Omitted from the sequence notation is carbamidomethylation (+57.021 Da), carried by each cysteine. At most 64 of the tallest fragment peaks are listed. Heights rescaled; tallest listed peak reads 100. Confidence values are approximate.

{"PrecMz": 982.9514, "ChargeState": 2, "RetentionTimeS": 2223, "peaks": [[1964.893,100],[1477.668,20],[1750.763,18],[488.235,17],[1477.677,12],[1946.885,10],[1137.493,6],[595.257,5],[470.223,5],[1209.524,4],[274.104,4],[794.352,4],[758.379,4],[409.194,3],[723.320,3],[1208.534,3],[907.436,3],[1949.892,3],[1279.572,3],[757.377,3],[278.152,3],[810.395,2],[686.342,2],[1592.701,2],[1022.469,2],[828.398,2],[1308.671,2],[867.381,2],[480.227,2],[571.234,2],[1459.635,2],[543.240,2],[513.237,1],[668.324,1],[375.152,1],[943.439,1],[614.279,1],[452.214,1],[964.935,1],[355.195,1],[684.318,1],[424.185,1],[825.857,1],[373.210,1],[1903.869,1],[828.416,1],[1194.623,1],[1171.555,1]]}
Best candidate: TLTGDPTAADDLAQDAMMK - 0.99
PTMs: none | Monoisotopic mass: 1963.8867 Da | Precursor error: +0.8 ppm | Intensity explained: 81% | Backbone bonds with an ion: 14 of 18 | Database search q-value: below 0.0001 | Source protein: RNA polymerase EcfG family sigma factor sigT (sigT, A0A0H3CDS0) | Position in protein: 36-54 | Protein's organism: Caulobacter vibrioides | Precursor neutral mass: 1963.888 Da
Fragment annotation: 278.152 y2 | 409.194 y3 | 480.227 y4 | 595.257 y5 | 723.320 y6 | 794.352 y7 | 907.436 y8 | 1022.469 y9 | 1137.493 y10 | 1208.534 y11 | 1279.572 y12 | 1477.668 y14 | 1592.701 y15 | 1750.763 y17 | 373.210 b4 | 488.235 b5 | 686.342 b7 | 757.377 b8 | 828.416 b9 | 943.439 b10 | 1171.555 b12 | 1459.635 y14-H2O | 867.381 y17-NH3++ | 355.195 b4-H2O | 470.223 b5-H2O | 668.324 b7-H2O | 810.395 b9-H2O | 1964.893 p | 274.104 internal-TGD | 571.234 internal-PTAADD

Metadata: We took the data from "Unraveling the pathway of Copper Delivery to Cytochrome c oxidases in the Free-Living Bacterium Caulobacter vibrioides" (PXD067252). Source organism: Caulobacter vibrioides NA1000. Conditions of this sample: strain: NA1000; material: whole cells. The protease used was trypsin. Instrument: timsTOF Pro.